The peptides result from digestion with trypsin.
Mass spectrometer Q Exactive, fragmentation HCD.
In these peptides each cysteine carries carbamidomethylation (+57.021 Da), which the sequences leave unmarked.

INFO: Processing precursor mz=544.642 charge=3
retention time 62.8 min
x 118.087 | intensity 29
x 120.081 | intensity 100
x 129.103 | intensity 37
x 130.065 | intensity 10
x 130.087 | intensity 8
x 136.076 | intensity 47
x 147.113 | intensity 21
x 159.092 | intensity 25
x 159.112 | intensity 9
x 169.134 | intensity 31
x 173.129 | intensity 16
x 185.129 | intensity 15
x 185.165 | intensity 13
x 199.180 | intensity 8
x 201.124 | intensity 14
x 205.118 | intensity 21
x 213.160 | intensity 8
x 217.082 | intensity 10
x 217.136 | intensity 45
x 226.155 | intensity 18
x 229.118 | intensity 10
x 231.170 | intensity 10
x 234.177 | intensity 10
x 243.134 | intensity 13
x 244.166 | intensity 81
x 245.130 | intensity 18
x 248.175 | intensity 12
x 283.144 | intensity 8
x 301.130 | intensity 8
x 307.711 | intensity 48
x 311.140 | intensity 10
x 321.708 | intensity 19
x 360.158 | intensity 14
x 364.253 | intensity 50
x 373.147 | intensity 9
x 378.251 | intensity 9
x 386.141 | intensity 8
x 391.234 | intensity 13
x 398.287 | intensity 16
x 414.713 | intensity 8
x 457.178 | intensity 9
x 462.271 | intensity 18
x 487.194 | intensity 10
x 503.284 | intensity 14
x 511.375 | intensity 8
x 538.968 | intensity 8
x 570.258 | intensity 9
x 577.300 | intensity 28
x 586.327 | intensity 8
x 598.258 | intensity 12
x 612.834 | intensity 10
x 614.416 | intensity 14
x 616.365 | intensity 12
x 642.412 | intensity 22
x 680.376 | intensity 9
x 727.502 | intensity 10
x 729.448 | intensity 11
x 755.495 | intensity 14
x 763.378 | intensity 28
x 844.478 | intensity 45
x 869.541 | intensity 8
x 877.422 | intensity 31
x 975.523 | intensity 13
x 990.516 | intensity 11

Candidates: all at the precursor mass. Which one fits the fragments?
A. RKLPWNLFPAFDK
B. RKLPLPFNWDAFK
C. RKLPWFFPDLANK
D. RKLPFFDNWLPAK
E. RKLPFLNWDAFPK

E, peptide RKLPFLNWDAFPK.

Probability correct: 0.99
Matched peaks:
120.081 → F immonium
129.103 → y1-18
130.087 → y1-17
147.113 → y1
159.092 → W immonium
226.155 → y2-18
244.166 → y2
248.175 → b4^2+
321.708 → b5^2+
378.251 → b6^2+
391.234 → y3
398.287 → b3
462.271 → y4
487.194 → internal NWDA
538.968 → prec-17^3+
577.300 → y5
612.834 → b10-17^2+
614.416 → a5
642.412 → b5
727.502 → a6
755.495 → b6
763.378 → y6
869.541 → b7
877.422 → y7
990.516 → y8